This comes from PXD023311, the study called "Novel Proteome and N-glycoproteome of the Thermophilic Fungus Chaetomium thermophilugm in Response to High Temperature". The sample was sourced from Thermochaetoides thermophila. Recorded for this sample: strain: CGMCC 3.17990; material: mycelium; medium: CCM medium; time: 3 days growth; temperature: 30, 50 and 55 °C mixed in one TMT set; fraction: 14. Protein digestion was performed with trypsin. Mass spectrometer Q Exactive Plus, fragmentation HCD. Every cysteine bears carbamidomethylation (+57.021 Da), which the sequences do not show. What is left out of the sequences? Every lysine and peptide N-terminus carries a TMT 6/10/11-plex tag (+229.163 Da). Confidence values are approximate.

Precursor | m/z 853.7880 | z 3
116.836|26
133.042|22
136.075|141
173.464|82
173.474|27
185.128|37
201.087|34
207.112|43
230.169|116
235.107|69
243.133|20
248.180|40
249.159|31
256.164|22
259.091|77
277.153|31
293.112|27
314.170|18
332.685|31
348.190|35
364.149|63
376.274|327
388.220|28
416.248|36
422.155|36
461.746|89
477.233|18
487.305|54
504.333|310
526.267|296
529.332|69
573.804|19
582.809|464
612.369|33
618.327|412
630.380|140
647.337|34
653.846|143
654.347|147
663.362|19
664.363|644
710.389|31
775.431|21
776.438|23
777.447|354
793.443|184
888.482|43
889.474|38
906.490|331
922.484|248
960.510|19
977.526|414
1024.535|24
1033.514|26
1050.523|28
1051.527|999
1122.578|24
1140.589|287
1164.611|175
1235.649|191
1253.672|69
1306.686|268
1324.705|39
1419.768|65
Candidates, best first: {"WLTYEELAALYAELCQK": "99%"}
PTMs: only the fixed ones; Bonds covered: 16 of 16; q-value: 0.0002; Measured neutral mass: 2558.342 Da; Order not fixed by the main ion series: none
Marked peaks: 133.042 = C(cam) immonium | 136.075 = Y immonium | 185.128 = int(LA) | 201.087 = int(AE) | 207.112 = int(YA-28) | 230.169 = cleaved tag | 235.107 = int(YA) | 243.133 = int(EL) | 249.159 = int(LY-28) | 256.164 = int(LAA) | 259.091 = int(EE) | 277.153 = int(LY) | 293.112 = int(YE) | 314.170 = int(ELA) | 332.685 = y3^2 | 348.190 = int(ALY) | 364.149 = int(YAE) | 376.274 = y1 | 416.248 = b1 | 422.155 = int(YEE) | 477.233 = int(LYAE) | 487.305 = y2-17 | 504.333 = y2 | 529.332 = b2 | 612.369 = b3-18 | 630.380 = b3 | 647.337 = y3-17 | 654.347 = y9-17^2 | 664.363 = y3 | 775.431 = b4-18 | 777.447 = y4 | 793.443 = b4 | 888.482 = y5-18 | 906.490 = y5 | 922.484 = b5 | 977.526 = y6 | 1033.514 = b6-18 | 1051.527 = b6 | 1122.578 = y7-18 | 1140.589 = y7 | 1164.611 = b7 | 1235.649 = b8 | 1253.672 = y8 | 1306.686 = b9 | 1324.705 = y9 | 1419.768 = b10